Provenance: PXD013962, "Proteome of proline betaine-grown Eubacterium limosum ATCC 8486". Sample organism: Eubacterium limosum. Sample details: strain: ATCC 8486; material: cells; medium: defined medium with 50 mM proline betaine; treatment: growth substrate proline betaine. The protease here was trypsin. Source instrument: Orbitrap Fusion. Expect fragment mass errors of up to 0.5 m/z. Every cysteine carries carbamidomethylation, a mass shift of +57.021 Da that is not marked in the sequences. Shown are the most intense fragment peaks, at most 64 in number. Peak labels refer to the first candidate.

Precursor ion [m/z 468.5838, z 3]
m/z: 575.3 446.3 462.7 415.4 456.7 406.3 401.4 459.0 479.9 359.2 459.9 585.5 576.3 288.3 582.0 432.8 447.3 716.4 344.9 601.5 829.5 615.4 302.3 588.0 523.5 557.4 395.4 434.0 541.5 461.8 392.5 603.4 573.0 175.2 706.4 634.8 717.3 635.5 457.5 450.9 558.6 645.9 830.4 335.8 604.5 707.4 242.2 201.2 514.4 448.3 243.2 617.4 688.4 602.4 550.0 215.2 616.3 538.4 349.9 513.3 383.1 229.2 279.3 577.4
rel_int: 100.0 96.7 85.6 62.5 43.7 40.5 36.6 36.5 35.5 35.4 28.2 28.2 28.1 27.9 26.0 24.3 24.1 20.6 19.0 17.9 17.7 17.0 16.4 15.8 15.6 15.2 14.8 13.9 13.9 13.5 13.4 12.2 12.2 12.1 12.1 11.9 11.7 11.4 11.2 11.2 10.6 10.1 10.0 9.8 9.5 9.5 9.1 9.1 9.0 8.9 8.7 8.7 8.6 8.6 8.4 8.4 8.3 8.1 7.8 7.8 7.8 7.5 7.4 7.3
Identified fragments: y1 +R at 175.2; y3 +AL at 359.2; y4 +S at 446.3; y5 +E at 575.3; y6 +L at 688.4; y6++ at 344.9; y7++ +T at 395.4; y10++ +EN[Deamidated]E at 582.0; y11++ +K at 645.9; b2 +IK at 242.2; b6 at 716.4; b7 +L at 829.5; b7++ at 415.4; b8++ +E at 479.9; b9++ +S at 523.5; y5-H2O at 557.4; y5-H2O++ at 279.3; b6-H2O++ at 349.9; b7-H2O++ at 406.3; b9-H2O++ at 514.4; b10-H2O++ at 550.0; y2 or y5++ at 288.3; b5 or b11++ at 615.4; precursor-H2O+++ at 462.7; y4 isotope at 447.3; y5 isotope at 576.3; b6 isotope at 717.3; b7 isotope at 830.4
Proposed peptides:
1. IKEN[Deamidated]ETLESALR (probable, 95%)
Monoisotopic mass: 1402.7304 Da
Precursor error: -0.6 ppm
Share of listed intensity explained: 60%
Protein: Small ribosomal subunit protein bS21 (rpsU, A0A0U3GC77)
Stretches of unproven order: E3-E5, A10-L11